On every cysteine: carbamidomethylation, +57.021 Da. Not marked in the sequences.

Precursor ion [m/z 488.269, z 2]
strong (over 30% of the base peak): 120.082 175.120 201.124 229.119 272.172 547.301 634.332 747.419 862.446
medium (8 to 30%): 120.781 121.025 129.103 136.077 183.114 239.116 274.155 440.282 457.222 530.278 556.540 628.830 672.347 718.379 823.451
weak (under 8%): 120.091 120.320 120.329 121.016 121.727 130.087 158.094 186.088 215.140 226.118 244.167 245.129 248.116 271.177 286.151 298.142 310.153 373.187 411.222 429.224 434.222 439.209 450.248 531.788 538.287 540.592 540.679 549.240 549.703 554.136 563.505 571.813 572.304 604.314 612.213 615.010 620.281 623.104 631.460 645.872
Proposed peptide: LDLSPFQR (confidence 0.99)
Modifications: none
Chemical formula: C44H70N12O13
Theoretical neutral mass: 974.5185 Da
Explained intensity: 57%
Backbone bonds with an ion: 6 of 7
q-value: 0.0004
Residues whose order the peaks leave open: F6-Q7
Peaks accounted for: {"120.082": "imm F", "158.094": "y1-NH3", "175.120": "y1", "201.124": "a2", "229.119": "b2", "245.129": "int. PF", "274.155": "y4++", "286.151": "y2-NH3", "373.187": "int. PFQ", "411.222": "b4-H2O", "450.248": "y3", "530.278": "y4-NH3", "547.301": "y4", "634.332": "y5", "747.419": "y6", "862.446": "y7"}

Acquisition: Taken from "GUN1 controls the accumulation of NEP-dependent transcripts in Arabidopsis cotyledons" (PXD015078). Source species: Arabidopsis thaliana. Experimental condition: strain: Col-0; genotype: wild type; material: seedlings (cotyledons); treatment: none (no lincomycin); time: 6 days after sowing; extract: soluble protein fraction. Peptides were generated by digestion with trypsin. The instrument in this experiment was Q Exactive.